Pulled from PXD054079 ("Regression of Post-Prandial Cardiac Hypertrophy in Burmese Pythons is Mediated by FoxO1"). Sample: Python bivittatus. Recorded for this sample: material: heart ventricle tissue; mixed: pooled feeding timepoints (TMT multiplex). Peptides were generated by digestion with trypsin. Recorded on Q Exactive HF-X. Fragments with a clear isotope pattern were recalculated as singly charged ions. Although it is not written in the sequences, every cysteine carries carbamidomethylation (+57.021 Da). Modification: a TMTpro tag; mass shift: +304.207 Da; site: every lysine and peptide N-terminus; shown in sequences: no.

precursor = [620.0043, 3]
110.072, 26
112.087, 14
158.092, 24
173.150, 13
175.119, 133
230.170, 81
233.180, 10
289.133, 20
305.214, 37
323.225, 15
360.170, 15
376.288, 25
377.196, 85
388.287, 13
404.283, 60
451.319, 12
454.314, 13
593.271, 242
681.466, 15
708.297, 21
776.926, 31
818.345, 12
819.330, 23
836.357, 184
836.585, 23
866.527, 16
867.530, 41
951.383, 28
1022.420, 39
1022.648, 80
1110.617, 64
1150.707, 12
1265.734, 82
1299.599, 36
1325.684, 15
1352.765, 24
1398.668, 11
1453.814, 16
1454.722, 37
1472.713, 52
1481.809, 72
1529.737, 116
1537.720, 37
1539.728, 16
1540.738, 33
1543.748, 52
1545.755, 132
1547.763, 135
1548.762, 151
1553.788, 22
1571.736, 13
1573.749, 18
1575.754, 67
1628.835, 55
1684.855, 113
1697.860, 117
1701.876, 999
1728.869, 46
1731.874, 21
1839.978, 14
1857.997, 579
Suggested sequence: VKADQDSEAMR [firm, 99%]
PTMs: only the fixed ones | Calculated mass: 1856.9911 Da | Matched intensity: 43% | Bonds covered: 10 of 10 | Precursor neutral mass: 1856.991 Da
Annotation: y1 = 175.119 | y3 = 377.196 | y5 = 593.271 | y6 = 708.297 | y7 = 836.357 | y8 = 951.383 | y9 = 1022.420 | y10 = 1454.722 | b1 = 404.283 | b2 = 836.585 | b3++ = 454.314 | b4 = 1022.648 | b5 = 1150.707 | b6 = 1265.734 | b7 = 1352.765 | b8 = 1481.809 | b9++ = 776.926 | y1-NH3 = 158.092 | y2-NH3 = 289.133 | y3-NH3 = 360.170 | y7-H2O = 818.345 | y7-NH3 = 819.330 | a1 = 376.288 | a8 = 1453.814 | precursor = 1857.997 | imm(R-NH3) = 112.087 | whole tag = 305.214